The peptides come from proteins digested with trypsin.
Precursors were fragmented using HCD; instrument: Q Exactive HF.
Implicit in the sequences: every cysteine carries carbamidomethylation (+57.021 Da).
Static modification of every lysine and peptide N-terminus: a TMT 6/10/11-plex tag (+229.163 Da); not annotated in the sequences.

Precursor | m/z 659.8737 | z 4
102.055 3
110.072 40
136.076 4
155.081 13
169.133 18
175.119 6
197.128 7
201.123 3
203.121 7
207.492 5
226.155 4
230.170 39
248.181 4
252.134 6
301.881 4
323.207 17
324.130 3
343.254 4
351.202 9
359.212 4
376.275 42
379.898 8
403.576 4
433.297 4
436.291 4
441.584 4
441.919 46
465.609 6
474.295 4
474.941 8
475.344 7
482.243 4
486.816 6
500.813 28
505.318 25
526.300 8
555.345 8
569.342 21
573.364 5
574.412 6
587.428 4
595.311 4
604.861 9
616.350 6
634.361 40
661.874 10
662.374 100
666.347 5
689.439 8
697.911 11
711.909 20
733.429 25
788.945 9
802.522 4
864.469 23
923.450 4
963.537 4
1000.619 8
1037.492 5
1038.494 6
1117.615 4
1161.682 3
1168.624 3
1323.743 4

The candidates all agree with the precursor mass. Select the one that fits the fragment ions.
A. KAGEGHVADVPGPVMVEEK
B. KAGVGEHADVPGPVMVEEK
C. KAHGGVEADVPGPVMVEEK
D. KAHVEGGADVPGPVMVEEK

Choice B (KAGVGEHADVPGPVMVEEK). The b and y ion matches total 19 for A, 22 for B, 19 for C and 19 for D.

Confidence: 99%
Peak assignments: 376.275 (y1), 505.318 (y2), 634.361 (y3), 733.429 (y4), 864.469 (y5), 963.537 (y6), 1117.615 (y8), 587.428 (b1), 436.291 (b5 2+), 1000.619 (b6), 500.813 (b6 2+), 569.342 (b7 2+), 379.898 (b7 3+), 604.861 (b8 2+), 403.576 (b8 3+), 1323.743 (b9), 662.374 (b9 2+), 441.919 (b9 3+), 711.909 (b10 2+), 474.941 (b10 3+), 788.945 (b12 2+), 526.300 (b12 3+), 616.350 (y3-H2O), 155.081 (PG internal), 169.133 (VP-CO internal), 197.128 (VP internal), 252.134 (PGP internal), 324.130 (GEH internal), 351.202 (VPGP internal), 482.243 (PGPVM internal), 102.055 (Imm-E), 110.072 (Imm-H), 230.170 (cleaved tag)